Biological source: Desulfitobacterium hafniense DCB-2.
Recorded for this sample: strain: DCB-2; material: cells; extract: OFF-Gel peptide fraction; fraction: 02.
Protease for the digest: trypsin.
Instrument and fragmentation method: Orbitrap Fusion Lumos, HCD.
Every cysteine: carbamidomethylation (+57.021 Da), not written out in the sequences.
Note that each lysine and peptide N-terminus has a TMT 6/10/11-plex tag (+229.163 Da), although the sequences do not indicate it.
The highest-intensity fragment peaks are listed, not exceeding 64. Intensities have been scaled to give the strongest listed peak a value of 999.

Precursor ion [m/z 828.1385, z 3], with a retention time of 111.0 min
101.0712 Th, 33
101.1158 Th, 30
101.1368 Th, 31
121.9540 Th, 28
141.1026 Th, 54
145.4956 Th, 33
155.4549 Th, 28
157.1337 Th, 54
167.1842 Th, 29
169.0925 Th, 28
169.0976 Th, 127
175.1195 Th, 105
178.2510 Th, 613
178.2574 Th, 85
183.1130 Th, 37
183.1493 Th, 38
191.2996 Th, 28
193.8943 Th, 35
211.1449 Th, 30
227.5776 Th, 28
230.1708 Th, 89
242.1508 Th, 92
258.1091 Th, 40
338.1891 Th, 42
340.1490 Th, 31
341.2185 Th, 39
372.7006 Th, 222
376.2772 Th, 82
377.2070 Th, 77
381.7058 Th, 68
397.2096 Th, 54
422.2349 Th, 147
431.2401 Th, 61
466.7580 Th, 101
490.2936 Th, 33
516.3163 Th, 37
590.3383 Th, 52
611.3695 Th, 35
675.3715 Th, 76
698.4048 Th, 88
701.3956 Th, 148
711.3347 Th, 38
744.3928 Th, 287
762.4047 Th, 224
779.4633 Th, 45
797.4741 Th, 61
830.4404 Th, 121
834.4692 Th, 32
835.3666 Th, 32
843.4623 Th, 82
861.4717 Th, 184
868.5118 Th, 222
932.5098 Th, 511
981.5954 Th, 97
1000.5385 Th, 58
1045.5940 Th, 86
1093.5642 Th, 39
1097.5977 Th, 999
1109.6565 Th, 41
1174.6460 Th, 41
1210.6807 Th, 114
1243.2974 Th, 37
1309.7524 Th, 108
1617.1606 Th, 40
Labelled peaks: y1 175.12; y4 516.32; y6 701.40; y7 830.44; y9 1000.54; y10 1097.60; y11 1210.68; y12 1309.75; b1 377.21; b2 490.29; b4 675.37; b5 762.40; b6 861.47; b7 932.51; b8 1045.59; b4-CH4SO 611.37; b5-CH4SO 698.40; b5-H2O 744.39; b6-CH4SO 797.47; b6-H2O 843.46; b7-CH4SO 868.51; b8-CH4SO 981.60; b9-CH4SO 1109.66; int PA-CO 141.10; int PA 169.10; int LP-CO 183.15; int LP 211.14; int IQ 242.15; int QE 258.11; int IQV 341.22; int PAVE 397.21; imm(Q) 101.07; whole tag 230.17
Candidate: M(+15.99)INASVAIQVLPAVEGQEVIR (confident, 99%)
Modified residues: oxidation on M1; Molecular formula: C106[13C]4H189N28[15N]O33S; Explained intensity: 67%; Backbone bonds with an ion: 15 of 20; Source protein: Thiamine-binding protein domain-containing protein (Dhaf_0876, B8FX53); Taxon: Desulfitobacterium hafniense